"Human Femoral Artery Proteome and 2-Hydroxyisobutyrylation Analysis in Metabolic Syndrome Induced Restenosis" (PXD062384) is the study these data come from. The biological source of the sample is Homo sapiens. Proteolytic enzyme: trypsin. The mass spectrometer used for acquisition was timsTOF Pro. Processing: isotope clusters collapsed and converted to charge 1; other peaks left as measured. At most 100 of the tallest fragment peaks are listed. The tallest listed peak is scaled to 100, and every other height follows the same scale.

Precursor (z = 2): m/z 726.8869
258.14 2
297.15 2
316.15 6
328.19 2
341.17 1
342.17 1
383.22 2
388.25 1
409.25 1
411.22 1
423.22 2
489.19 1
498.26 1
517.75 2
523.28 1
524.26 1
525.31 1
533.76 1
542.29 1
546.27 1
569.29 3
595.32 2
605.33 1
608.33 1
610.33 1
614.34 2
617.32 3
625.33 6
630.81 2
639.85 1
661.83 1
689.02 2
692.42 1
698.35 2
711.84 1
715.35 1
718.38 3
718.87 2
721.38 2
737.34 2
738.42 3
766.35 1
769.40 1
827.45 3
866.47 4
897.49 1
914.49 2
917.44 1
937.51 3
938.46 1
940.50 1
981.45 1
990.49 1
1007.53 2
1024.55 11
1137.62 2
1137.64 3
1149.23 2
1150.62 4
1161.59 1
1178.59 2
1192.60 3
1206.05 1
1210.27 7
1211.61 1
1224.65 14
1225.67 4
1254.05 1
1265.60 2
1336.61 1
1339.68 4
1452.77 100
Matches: unknown
Observed mass: 1451.759 Da